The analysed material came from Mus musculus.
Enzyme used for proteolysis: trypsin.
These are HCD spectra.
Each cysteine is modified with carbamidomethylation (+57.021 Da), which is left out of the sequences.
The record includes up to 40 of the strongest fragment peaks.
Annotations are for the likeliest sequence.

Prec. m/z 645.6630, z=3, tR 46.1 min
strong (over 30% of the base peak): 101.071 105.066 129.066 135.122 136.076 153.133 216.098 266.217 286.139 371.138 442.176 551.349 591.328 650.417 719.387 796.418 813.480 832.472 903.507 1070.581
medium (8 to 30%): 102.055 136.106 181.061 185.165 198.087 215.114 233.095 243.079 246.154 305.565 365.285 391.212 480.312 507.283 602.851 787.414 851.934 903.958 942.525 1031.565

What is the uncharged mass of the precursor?
It is 1933.967 Da, since (m/z − 1.00728) × 3 gives that value.

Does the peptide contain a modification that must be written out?
Yes: a heavy SILAC label on K8 and a heavy SILAC label on K18.

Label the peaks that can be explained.
  153.133 y1
  266.217 y2
  365.285 y3
  480.312 y4
  551.349 y5
  650.417 y6
  813.480 y7
  942.525 y8
  507.283 y9^2+
  1070.581 y10
  602.851 y11^2+
  796.418 y14^2+
  903.958 y16^2+
  129.066 b2
  216.098 b3
  135.122 y1-H2O
  136.106 y1-NH3
  787.414 y14-H2O^2+
  851.934 y15-NH3^2+
  198.087 b3-H2O
  101.071 a2
  286.139 internal VAD
  102.055 immonium E
  136.076 immonium Y

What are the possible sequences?
GASQEEEK(+6)GAEYVADVLK(+6)
Certainty: 0.99
Alternative assignments: none

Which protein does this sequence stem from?
Scinderin (Scin, Q60604), residues 557 to 574.